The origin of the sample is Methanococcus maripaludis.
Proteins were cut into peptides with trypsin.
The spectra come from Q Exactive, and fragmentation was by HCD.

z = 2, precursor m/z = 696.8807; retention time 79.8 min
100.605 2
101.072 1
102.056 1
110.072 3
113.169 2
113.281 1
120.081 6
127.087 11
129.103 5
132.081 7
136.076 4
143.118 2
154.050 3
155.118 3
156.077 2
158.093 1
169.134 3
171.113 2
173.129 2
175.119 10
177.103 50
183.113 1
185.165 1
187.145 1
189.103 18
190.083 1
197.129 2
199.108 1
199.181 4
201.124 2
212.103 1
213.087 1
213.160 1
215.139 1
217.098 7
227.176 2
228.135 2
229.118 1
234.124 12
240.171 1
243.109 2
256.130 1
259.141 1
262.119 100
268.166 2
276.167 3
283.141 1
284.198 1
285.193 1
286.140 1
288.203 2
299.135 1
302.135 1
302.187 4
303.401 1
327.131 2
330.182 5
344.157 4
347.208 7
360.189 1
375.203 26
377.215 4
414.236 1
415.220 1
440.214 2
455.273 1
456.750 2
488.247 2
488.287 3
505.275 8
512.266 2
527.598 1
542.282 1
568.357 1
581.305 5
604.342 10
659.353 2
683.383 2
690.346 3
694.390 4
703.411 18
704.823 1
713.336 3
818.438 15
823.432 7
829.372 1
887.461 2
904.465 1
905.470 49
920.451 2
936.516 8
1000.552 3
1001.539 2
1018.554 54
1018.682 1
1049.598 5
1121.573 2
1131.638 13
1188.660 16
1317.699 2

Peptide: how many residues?
12 residues in total.

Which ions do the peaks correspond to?
175.119 y1, 276.167 y2, 377.215 y3, 505.275 y4, 604.342 y5, 703.411 y6, 818.438 y7, 905.470 y8, 1018.554 y9, 1131.638 y10, 1188.660 y11, 262.119 b2, 375.203 b3, 488.287 b4, 690.346 b6, 158.093 y1-NH3, 259.141 y2-NH3, 360.189 y3-NH3, 488.247 y4-NH3, 887.461 y8-H2O, 1000.552 y9-H2O, 177.103 a1, 234.124 a2, 347.208 a3, 143.118 internal GI-CO, 171.113 internal GI, 173.129 internal LS-CO, 183.113 internal LS-H2O, 199.181 internal IL-CO, 201.124 internal LS, 227.176 internal IL, 228.135 internal VQ, 284.198 internal GIL, 302.135 internal SDV, 415.220 internal LSDV, 101.072 imm(Q), 120.081 imm(F)

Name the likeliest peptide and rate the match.
#1 (cam)-FGILSDVVQTTR (85%)